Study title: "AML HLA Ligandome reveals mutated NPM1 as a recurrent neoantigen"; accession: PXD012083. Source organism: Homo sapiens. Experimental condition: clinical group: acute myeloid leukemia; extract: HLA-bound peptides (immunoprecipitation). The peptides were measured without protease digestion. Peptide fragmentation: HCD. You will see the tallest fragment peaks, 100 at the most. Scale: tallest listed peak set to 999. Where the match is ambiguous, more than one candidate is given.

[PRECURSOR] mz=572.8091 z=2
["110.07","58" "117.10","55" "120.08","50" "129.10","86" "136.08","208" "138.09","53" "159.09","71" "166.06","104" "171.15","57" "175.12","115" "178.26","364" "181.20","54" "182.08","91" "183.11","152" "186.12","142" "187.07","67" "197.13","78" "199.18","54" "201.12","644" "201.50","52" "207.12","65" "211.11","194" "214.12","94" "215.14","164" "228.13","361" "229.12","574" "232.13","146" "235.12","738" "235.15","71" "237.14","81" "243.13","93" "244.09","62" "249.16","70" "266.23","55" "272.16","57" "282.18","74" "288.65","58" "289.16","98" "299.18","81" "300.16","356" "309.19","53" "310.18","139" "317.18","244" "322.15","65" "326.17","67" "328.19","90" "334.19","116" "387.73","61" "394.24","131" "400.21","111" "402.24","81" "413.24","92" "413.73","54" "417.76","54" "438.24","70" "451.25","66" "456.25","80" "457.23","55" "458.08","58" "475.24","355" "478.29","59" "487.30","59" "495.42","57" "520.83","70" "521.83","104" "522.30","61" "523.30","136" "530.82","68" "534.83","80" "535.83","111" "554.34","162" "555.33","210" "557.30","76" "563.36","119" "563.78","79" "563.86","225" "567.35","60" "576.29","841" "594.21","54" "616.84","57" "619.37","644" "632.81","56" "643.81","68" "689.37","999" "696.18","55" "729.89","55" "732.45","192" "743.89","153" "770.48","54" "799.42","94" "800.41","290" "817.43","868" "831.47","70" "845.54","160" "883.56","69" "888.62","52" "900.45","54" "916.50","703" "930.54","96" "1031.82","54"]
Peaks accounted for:
ion	m/z
y1 +R	175.12
y2 +N	289.16
y3 +W	475.24
y4 +T	576.29
y4²⁺	288.65
y5 +I	689.37
y6 +Q	817.43
y7 +V	916.50
b2 +EV	229.12
b3 +V	328.19
b4 +Q	456.25
y3-H2O	457.23
y6-H2O	799.42
y6-NH3	800.41
y6-H2O²⁺	400.21
b2-H2O	211.11
b3-H2O	310.18
b4-H2O	438.24
a2	201.12
int. IT-H2O	197.13
int. IT	215.14
int. VQ	228.13
imm. W	159.09
What it could be:
- EVVQITWNR, probability 0.99
Formula: C51H81N15O15 | Precursor error: -0.0 ppm | Protein match: 116 kDa U5 small nuclear ribonucleoprotein component (EFTUD2, Q15029) | Protein's organism: Homo sapiens | Measured neutral mass: 1143.604 Da | Order taken from the database: E1-V2